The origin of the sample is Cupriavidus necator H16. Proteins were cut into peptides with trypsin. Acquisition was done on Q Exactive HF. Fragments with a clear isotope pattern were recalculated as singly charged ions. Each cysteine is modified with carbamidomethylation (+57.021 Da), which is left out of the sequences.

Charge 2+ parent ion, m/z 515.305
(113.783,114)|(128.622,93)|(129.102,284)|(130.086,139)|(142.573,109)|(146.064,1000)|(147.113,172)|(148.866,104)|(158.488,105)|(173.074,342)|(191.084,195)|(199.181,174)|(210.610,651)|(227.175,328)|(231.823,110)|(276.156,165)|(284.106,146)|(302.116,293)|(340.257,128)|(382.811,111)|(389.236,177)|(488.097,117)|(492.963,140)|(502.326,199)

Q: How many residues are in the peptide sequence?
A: Residues: 8.

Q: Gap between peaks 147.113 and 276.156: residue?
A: The difference is 129.043, which corresponds to glutamate (E), residue mass 129.043.

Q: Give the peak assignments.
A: 147.113 = y1 +K; 276.156 = y2 +E; 389.236 = y3 +L; 502.326 = y4 +L; 302.116 = b2 +[Acetyl]-MQ; 129.102 = y1-H2O; 130.086 = y1-NH3; 284.106 = b2-H2O; 146.064 = a1; 199.181 = II-CO internal; 227.175 = II internal; 340.257 = IIL internal

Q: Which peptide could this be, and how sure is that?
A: [Acetyl]-MQIILLEK - very strong, 99%

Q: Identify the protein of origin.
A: Large ribosomal subunit protein bL9 (rplI, Q0K9E8), residues 1 to 8.